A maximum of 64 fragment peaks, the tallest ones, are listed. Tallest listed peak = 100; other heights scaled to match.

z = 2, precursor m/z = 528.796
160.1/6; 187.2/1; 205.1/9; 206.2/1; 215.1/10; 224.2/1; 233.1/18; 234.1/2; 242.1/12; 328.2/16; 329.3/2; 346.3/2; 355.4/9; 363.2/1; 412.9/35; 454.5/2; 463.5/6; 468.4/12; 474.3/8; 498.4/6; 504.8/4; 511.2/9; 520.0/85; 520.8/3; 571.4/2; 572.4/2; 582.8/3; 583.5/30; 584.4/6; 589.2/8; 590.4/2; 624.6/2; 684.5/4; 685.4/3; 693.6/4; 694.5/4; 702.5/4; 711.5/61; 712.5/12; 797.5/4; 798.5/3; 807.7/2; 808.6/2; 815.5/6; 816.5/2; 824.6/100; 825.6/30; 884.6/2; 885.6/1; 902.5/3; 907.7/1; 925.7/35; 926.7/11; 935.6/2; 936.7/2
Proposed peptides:
1) MTIQDILSK(+8) [99%]
Explained intensity: 90%
Bond coverage: 8 of 8
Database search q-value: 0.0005
Organism: Staphylococcus aureus
Precursor neutral mass: 1055.577 Da
Order not shown by the fragments: none
What each peak is: a2 (205.1), b2-H2O (215.1), b2 (233.1), y2 (242.1), b3-H2O (328.2), y3 (355.4), y7++ (412.9), y8++ (463.5), y4 (468.4), b4 (474.3), parent-H2O++ (520.0), y5 (583.5), y5 isotope (584.4), b5 (589.2), b5 isotope (590.4), b6-H2O (684.5), y6-H2O (693.6), y6-NH3 (694.5), b6 (702.5), y6 (711.5), y6 isotope (712.5), b7-H2O (797.5), y7-NH3 (807.7), b7 (815.5), b7 isotope (816.5), y7 (824.6), y7 isotope (825.6), b8-H2O (884.6), b8 (902.5), y8 (925.7), y8 isotope (926.7)

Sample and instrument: The sample originates from Staphylococcus aureus subsp. aureus str. Newman. Sample conditions: strain: Newman; material: cells; medium: chemically defined medium without methionine; treatment: methionine addition after methionine deprivation; dose: 10 mM methionine. Enzyme: trypsin. Fragment m/z values are accurate only to about 0.5.